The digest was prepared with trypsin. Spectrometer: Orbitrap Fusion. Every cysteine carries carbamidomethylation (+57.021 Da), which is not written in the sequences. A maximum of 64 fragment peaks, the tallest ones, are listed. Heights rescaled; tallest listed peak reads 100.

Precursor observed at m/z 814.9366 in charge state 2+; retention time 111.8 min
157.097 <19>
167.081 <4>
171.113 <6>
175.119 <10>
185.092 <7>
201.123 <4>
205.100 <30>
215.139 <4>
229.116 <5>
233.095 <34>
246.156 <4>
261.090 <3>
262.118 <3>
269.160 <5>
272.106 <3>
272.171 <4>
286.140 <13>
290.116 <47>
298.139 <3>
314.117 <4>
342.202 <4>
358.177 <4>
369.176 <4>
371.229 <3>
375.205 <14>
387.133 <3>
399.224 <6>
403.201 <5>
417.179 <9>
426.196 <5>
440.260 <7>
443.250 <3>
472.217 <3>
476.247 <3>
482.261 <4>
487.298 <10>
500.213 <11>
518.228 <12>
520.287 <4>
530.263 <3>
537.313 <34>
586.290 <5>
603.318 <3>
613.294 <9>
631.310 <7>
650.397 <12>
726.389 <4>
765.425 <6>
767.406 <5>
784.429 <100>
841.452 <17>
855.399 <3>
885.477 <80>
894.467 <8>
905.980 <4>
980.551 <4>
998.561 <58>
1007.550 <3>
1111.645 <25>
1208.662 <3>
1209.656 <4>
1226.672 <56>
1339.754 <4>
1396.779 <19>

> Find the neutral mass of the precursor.
1627.859 Da, calculated as (m/z − 1.00728) × 2.

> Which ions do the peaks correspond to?
175.119 is y1, 246.156 is y2, 487.298 is y4, 784.429 is y7, 885.477 is y8, 998.561 is y9, 1111.645 is y10, 1226.672 is y11, 1339.754 is y12, 1396.779 is y13, 233.095 is b2, 290.116 is b3, 403.201 is b4, 518.228 is b5, 631.310 is b6, 767.406 is y7-NH3, 980.551 is y9-H2O, 1208.662 is y11-H2O, 1209.656 is y11-NH3, 272.106 is b3-H2O, 500.213 is b5-H2O, 726.389 is b7-H2O, 205.100 is a2, 262.118 is a3, 375.205 is a4, 603.318 is a6, 171.113 is int. GI, 201.123 is int. ID-CO, 215.139 is int. LT, 229.116 is int. ID, 286.140 is int. GID, 298.139 is int. PAE, 342.202 is int. IDL, 399.224 is int. GIDL, 417.179 is int. MGID, 426.196 is int. PAEQ, 443.250 is int. DLLT

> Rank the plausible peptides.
{"TMGIDLLTPAEQIAR": "99%"}
Likely co-fragmented peptide: EMAADNKILGQFNLEDIPPAPR [z=3] - 261.090 is b2, 272.171 is y2, 440.260 is y4, 537.313 is y5, 650.397 is y6, 765.425 is y7, 894.467 is y8, 1007.550 is y9